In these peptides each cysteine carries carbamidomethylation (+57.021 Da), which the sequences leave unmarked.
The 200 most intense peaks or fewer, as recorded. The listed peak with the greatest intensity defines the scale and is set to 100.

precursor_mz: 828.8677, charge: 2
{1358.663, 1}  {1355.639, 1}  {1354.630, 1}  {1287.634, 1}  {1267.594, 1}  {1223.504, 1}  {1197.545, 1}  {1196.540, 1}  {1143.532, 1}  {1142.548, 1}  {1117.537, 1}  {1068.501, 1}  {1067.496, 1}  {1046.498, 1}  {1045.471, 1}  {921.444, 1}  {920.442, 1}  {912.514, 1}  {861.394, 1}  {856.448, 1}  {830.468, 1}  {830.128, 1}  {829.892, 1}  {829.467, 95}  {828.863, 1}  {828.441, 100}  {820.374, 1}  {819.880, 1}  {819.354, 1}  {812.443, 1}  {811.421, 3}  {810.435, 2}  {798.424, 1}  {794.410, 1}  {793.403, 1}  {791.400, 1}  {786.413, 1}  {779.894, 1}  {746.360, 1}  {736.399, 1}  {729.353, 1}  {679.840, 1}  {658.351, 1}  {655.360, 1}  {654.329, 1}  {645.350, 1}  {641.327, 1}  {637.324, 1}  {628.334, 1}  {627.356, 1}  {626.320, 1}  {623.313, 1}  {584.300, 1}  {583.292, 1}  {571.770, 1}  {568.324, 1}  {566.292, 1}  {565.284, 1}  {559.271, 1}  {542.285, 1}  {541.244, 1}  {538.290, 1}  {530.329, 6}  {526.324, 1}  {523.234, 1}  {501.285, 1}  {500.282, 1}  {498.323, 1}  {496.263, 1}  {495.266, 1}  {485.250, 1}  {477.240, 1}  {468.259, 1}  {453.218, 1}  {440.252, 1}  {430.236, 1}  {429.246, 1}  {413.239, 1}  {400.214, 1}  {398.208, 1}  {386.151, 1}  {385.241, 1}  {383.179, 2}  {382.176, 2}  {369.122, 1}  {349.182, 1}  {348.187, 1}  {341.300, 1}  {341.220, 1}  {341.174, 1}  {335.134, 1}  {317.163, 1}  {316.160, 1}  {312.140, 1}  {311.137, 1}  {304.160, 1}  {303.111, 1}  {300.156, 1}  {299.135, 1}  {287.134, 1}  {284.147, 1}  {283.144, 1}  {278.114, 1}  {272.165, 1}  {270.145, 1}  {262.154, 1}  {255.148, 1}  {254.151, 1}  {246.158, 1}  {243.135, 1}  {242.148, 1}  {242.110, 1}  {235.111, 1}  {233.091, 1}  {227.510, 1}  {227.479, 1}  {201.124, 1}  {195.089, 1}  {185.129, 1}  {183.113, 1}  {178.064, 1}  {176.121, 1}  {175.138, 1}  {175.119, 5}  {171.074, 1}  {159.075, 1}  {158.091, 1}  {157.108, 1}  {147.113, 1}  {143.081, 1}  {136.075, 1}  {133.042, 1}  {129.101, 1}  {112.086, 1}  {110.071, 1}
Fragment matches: 112.086 = imm R-NH3, 133.042 = imm C(cam), 143.081 = b2, 157.108 = y1-H2O, 158.091 = y1-NH3, 175.119 = y1, 176.121 = y1+i, 262.154 = y2, 303.111 = b3, 349.182 = y3, 477.240 = y4, 791.400 = y7, 828.863 = prec²⁺, 920.442 = y8, 921.444 = y8+i, 1067.496 = y9, 1068.501 = y9+i, 1196.540 = y10, 1197.545 = y10+i, 1267.594 = y11, 1354.630 = y12, 1355.639 = y12+i
Likeliest peptide: AACSAEFENSLQSSR
Confidence: 99%
Elemental formula: C66H105N21O27S
Mass error: -0.1 ppm
Explained intensity: 6%
Backbone bonds with an ion: 11 of 14

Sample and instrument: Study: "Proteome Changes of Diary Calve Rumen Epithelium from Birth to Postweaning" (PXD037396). The sample originates from Bos taurus. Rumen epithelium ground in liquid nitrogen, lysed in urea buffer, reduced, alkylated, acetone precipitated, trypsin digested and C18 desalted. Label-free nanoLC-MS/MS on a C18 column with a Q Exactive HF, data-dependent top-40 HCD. Sample conditions: strain: Holstein; material: rumen epithelium. Digest: trypsin. Acquired on Q Exactive HF with HCD.